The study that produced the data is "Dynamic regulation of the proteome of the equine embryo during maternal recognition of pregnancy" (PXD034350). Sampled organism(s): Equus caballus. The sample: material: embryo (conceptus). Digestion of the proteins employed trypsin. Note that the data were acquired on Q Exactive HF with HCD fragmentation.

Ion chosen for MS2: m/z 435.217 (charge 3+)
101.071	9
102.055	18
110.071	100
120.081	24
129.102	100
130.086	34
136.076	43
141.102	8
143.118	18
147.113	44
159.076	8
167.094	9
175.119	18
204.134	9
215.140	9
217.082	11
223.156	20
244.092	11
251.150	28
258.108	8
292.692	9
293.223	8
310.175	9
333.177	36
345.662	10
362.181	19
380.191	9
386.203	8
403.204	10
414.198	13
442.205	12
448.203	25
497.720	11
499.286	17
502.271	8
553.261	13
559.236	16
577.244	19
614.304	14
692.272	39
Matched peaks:
y1 +K: 147.113
y3 +GE: 333.177
y3++: 167.094
y4 +D: 448.203
y5 +E: 577.244
y6 +D: 692.272
b5: 499.286
y1-H2O: 129.102
y1-NH3: 130.086
y5-H2O: 559.236
internal AEG: 258.108
internal KAEG: 386.203
immonium E: 102.055
Assignment: LKAEGLDEDGEK
P(correct): 0.99
Could also be: n/a
Formula: C54H90N14O23
Calculated mass: 1302.6303 Da
Organism: Equus caballus
Order not shown by the fragments: L1-G5, G10-E11